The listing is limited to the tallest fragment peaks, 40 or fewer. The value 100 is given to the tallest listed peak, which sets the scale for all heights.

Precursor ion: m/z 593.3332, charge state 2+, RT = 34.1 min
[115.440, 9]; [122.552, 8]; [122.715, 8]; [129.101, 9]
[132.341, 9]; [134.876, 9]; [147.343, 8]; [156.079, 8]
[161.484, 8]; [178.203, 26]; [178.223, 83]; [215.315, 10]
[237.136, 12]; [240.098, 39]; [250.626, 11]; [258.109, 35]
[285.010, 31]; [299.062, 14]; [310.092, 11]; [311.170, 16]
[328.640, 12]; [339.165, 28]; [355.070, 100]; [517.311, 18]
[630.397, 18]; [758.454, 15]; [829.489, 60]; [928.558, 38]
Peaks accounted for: 129.101: y1-H2O, 240.098: b2-H2O, 258.109: b2, 339.165: b3-H2O, 517.311: y3, 630.397: y4, 758.454: y5, 829.489: y6, 928.558: y7
Possible identities:
1. EQVAQLK[GG]QK, fairly confident, 90%
2. EQVAQLKQK[GG], doubtful, 5%
These differ only in where the modification sits.
Mods: a diglycine remnant of ubiquitin on K7
Formula: C50H88N16O17
Error: +0.4 ppm
Measured neutral mass: 1184.652 Da

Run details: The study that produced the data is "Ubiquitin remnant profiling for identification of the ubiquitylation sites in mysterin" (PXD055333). Species: Homo sapiens. Sample details: strain: HEK293T; material: cells; genotype: mysterin wild type overexpression; extract: K-ε-GG ubiquitin remnant peptide enrichment. Digestion enzyme: trypsin. The measurements used Orbitrap Fusion Lumos as the mass spectrometer and HCD for fragmentation.